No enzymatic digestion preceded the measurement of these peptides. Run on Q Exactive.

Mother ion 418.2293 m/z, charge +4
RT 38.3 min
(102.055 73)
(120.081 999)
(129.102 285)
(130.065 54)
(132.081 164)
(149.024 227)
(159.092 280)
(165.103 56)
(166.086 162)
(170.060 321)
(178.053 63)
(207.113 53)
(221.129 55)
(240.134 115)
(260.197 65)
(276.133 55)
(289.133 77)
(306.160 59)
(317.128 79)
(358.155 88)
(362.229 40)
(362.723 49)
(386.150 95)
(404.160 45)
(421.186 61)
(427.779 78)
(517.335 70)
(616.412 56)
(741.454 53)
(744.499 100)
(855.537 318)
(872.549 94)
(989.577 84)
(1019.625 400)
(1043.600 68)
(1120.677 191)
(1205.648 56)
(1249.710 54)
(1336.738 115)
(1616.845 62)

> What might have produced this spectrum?
WFSETFQKVKEKL (prob. 99%)

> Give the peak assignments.
imm. E	102.055
imm. F	120.081
imm. W	159.092
y2	260.197
int. FQ	276.133
a2	306.160
b3	421.186
y7-H2O++	427.779
y4	517.335
y5	616.412
y6	744.499
y7-NH3	855.537
y7	872.549
y8	1019.625
y9	1120.677
y10	1249.710
y11	1336.738

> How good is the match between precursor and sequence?
Theory gives m/z 418.2292; the error is then +0.3 ppm.

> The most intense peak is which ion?
Ion imm. F is the peak at m/z 120.081: the immonium ion of phenylalanine.